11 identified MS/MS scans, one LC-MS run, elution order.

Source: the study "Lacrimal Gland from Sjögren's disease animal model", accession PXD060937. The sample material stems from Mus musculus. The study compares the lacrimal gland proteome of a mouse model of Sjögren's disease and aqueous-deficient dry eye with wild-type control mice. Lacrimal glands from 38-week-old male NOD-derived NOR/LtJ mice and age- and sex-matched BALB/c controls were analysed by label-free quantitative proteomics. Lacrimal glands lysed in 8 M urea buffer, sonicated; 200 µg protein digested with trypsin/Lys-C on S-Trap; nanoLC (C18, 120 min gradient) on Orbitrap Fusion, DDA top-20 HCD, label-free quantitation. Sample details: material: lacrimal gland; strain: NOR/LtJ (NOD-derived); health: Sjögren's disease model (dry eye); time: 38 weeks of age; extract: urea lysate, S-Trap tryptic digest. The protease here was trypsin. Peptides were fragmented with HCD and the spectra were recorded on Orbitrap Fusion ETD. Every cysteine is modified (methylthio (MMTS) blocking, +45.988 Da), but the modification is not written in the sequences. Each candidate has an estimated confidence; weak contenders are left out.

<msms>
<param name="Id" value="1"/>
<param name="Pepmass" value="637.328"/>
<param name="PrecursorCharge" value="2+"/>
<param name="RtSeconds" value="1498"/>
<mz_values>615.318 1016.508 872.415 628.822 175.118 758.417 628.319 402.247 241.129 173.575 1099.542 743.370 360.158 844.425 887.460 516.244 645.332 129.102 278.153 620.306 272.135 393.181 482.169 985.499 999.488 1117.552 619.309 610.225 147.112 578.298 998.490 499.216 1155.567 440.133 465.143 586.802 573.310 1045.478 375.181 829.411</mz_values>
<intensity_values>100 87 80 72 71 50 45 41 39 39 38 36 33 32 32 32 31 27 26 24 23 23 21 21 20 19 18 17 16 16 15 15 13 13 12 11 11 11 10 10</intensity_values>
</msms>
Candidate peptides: {"TREEINELNR": "confident"}
Monoisotopic mass: 1272.6422 Da
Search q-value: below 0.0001
Explained peaks: y1 175.118, y3 402.247, y5 645.332, y6 758.417, y7 887.460, y8 1016.508, y9^2+ 586.802, b4 516.244, b6 743.370, b7 872.415, b8 985.499, b9 1099.542, y2-NH3 272.135, y8-H2O 998.490, y8-NH3 999.488, y9-NH3 1155.567, y9-NH3^2+ 578.298, b2-NH3 241.129, b4-NH3 499.216, precursor-H2O^2+ 628.319, precursor-NH3^2+ 628.822

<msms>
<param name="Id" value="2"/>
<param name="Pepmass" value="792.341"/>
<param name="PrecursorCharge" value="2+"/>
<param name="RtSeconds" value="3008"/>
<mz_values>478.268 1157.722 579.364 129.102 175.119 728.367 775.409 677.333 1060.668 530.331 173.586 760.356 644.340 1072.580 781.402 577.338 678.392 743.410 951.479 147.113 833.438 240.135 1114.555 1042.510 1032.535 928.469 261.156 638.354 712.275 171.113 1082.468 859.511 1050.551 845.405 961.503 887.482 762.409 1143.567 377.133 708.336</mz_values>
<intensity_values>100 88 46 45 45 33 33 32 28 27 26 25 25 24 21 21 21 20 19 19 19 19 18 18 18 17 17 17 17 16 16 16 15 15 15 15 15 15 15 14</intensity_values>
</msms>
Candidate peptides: {"NCLTNFHGM[+15.9949]DLTR": "fairly confident"}
Monoisotopic mass: 1582.6691 Da
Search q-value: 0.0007
Explained peaks: y1 175.119, y6 708.336, y7 845.405, b3 377.133, y6-CH4SO 644.340, y8-CH4SO 928.469, y9-CH4SO 1042.510

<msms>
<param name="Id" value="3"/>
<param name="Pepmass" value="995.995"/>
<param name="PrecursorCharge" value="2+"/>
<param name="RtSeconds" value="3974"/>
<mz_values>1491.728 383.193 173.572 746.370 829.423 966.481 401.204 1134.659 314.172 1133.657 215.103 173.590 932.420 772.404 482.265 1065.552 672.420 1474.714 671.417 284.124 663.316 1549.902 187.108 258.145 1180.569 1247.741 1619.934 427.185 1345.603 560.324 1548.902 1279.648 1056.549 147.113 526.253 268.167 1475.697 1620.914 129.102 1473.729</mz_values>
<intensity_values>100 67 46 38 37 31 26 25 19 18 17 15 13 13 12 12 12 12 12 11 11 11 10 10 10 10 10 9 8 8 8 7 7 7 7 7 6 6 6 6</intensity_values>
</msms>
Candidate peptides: {"VDVSVPDVDVHGPDWNLK": "confident"}
Monoisotopic mass: 1989.9796 Da
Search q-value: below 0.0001
Explained peaks: y1 147.113, y4 560.324, y6 772.404, y7 829.423, y8 966.481, y9 1065.552, y10 1180.569, y11 1279.648, y13 1491.728, y13^2+ 746.370, b2 215.103, b3 314.172, b4 401.204, y1-H2O 129.102, y13-H2O 1473.729, y13-NH3 1474.714, b4-H2O 383.193, b5-H2O 482.265, a2 187.108, int(PDVD) 427.185, int(PDVDV) 526.253, int(PDVDVH) 663.316

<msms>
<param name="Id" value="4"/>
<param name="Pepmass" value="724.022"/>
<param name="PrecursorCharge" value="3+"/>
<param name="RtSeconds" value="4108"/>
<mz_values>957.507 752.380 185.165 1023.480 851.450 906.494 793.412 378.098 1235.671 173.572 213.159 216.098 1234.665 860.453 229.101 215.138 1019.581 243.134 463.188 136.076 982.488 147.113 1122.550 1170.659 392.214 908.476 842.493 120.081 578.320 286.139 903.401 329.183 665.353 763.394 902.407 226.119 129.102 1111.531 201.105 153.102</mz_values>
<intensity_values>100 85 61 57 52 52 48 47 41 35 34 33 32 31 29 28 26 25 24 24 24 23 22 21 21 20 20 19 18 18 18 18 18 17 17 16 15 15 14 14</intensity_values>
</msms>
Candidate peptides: {"ELVSSTVSGAQEMVSSSVSSAK": "fairly confident"}
Monoisotopic mass: 2169.0471 Da
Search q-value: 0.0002
Explained peaks: y1 147.113, y4 392.214, y6 578.320, y7 665.353, y8 752.380, y9 851.450, y10 982.488, y11 1111.531, b2 243.134, y1-H2O 129.102, a2 215.138, int(SGA) 216.098

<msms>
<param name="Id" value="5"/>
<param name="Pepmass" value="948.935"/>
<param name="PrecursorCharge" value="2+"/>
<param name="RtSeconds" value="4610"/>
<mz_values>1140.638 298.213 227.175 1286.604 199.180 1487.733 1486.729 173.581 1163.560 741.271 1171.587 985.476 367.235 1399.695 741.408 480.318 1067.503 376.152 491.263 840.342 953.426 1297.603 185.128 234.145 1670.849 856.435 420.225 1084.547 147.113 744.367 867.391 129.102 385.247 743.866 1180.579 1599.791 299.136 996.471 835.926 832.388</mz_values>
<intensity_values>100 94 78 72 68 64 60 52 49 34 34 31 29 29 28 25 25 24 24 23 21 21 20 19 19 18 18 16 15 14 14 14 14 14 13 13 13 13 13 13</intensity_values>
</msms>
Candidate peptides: {"FSPNSSNPIIVSCGWDK": "fairly confident"}
Monoisotopic mass: 1895.8546 Da
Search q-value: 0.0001
Explained peaks: y1 147.113, y6 741.271, y7 840.342, y8 953.426, y10 1163.560, y1-H2O 129.102
Apparently also in the isolation window: LIALSIDSVEDHLAWSK, charge 2, m/z 949.01; its peaks: b2 227.175, y2 234.145, b3 298.213, y3 420.225, y4 491.263, y6 741.408, y7 856.435, y8 985.476, y9 1084.547, y11 1286.604, y12 1399.695, y13 1486.729, y15 1670.849

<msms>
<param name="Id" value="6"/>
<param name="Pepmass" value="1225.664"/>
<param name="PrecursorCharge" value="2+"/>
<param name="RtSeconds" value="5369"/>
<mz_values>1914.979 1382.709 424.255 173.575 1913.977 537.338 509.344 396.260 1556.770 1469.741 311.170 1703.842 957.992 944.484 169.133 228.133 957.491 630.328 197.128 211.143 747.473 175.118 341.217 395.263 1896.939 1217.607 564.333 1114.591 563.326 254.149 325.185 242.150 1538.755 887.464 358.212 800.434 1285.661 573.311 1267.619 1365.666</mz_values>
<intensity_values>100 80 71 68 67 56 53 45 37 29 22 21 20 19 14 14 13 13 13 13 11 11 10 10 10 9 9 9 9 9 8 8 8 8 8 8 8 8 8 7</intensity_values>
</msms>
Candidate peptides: {"PVGGLLPLFSSPGGGGLGSGLGGGLGGGR": "confident"}
Monoisotopic mass: 2449.3078 Da
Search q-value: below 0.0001
Explained peaks: y1 175.118, y7 573.311, y8 630.328, y10 800.434, y11 887.464, y12 944.484, y14 1114.591, y17 1285.661, y18 1382.709, y19 1469.741, y20 1556.770, y21 1703.842, y23 1913.977, y23^2+ 957.491, b2 197.128, b3 254.149, b4 311.170, b5 424.255, b6 537.338, b8 747.473, y20-H2O 1538.755, y23-NH3 1896.939, a2 169.133, a5 396.260, a6 509.344, int(LP) 211.143, int(GGL) 228.133, int(GGLL) 341.217, int(PLF) 358.212, y23^2+ iso1 957.992, y23 iso1 1914.979

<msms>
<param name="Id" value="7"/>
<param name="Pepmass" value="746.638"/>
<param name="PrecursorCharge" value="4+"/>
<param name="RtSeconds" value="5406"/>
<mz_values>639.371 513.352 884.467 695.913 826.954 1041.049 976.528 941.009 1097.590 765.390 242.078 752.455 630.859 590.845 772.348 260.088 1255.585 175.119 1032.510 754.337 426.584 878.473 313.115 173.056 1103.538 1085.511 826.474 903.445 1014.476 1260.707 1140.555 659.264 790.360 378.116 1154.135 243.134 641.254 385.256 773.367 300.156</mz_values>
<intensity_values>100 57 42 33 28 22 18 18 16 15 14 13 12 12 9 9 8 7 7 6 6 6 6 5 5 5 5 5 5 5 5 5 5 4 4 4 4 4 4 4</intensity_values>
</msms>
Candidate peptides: {"DGSASGTTLLEALDCILPPTRPTDKPLR": "confident"}
Monoisotopic mass: 2982.5154 Da
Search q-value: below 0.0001
Explained peaks: y1 175.119, y3 385.256, y4 513.352, y7 826.474, y10^2+ 590.845, y11^2+ 639.371, y11^3+ 426.584, y12^2+ 695.913, y13^2+ 752.455, y14^2+ 826.954, y15^2+ 884.467, y16^2+ 941.009, y17^2+ 976.528, y18^2+ 1041.049, y19^2+ 1097.590, y20^2+ 1154.135, b2 173.056, b3 260.088, b9 790.360, b10 903.445, y11-NH3 1260.707, y11-NH3^2+ 630.859, b3-H2O 242.078, b4-H2O 313.115, b8-H2O 659.264, b9-H2O 772.348, b11-H2O 1014.476, b12-H2O 1085.511, int(LE) 243.134, int(ALD) 300.156, int(LDC) 378.116

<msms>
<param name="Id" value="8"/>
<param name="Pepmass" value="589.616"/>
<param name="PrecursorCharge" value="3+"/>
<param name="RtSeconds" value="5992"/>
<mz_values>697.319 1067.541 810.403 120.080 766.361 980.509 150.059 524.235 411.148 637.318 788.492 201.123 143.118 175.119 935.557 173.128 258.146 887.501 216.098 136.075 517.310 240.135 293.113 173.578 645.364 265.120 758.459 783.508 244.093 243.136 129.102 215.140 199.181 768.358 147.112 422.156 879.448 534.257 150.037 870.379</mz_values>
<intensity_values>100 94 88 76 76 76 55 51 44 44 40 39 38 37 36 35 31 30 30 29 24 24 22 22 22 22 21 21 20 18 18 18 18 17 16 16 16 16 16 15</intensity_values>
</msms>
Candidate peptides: {"GLGTDEDSLIEIICSR": "fairly confident"}
Monoisotopic mass: 1765.8226 Da
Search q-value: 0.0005
Explained peaks: y1 175.119, y3 411.148, y4 524.235, y5 637.318, y6 766.361, y7 879.448, b9-H2O 870.379, a2 143.118

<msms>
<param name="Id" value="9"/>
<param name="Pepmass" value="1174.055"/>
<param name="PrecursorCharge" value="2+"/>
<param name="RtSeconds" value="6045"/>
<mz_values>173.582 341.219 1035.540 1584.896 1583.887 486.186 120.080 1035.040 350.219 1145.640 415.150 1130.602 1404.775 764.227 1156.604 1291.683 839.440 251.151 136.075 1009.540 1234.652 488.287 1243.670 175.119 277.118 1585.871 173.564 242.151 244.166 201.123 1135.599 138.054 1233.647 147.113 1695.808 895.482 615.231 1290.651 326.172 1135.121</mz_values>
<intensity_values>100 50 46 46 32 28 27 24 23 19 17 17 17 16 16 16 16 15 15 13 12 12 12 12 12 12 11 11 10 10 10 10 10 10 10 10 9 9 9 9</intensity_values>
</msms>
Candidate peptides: {"ECPPCAAPDLLGGPSVFIFPPK": "fairly confident"}
Monoisotopic mass: 2346.0921 Da
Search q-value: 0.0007
Explained peaks: y1 147.113, y2 244.166, y3 341.219, y4 488.287, y11 1145.640, y15 1583.887, y20^2+ 1035.040, b7 764.227, int(PDL) 326.172, int(PPCA) 415.150, int(PPCAA) 486.186, imm. F 120.080, y20^2+ iso1 1035.540, y15 iso1 1584.896

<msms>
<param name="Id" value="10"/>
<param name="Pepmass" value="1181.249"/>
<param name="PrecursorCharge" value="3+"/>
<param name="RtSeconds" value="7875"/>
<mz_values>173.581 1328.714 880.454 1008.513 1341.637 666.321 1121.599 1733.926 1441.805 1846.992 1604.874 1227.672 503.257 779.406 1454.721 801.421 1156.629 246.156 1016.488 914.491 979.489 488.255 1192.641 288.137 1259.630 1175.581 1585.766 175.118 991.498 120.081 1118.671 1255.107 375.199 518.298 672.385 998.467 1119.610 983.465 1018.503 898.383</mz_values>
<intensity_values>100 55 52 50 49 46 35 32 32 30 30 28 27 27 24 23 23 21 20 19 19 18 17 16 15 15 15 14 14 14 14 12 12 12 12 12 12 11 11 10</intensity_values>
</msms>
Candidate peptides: {"GMVWNTDLVETLELQNLMLCALQTIYGAEAR": "confident"}
Monoisotopic mass: 3540.7125 Da
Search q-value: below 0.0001
Explained peaks: y1 175.118, y2 246.156, y3 375.199, y5 503.257, y6 666.321, y7 779.406, y8 880.454, y9 1008.513, y10 1121.599, y11 1192.641, y12 1341.637, y13 1454.721, y14 1585.766, b3 288.137, b9 1016.488, y9-NH3 991.498, y18-H2O^2+ 1018.503, y22-NH3^2+ 1255.107, b9-H2O 998.467, precursor-NH3^3+ 1175.581

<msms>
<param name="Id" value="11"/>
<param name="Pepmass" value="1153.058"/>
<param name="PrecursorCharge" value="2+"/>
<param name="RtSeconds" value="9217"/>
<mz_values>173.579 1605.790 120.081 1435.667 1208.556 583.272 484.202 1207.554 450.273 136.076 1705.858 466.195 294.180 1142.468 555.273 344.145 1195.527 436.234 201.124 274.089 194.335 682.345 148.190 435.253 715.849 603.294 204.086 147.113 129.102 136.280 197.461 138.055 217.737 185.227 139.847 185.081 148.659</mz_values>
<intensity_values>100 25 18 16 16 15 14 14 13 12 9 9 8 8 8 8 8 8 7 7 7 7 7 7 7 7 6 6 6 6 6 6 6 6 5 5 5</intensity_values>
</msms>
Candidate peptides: {"EDVGTVVGIDLGTTYSCVGVFK": "fairly confident"}
Monoisotopic mass: 2304.1018 Da
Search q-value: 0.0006
Explained peaks: y1 147.113, y2 294.180, y4 450.273, y11 1207.554, y13 1435.667, y15 1605.790, b3 344.145, y1-H2O 129.102, b5-H2O 484.202, b6-H2O 583.272, b7-H2O 682.345, imm. F 120.081, imm. Y 136.076, y11 iso1 1208.556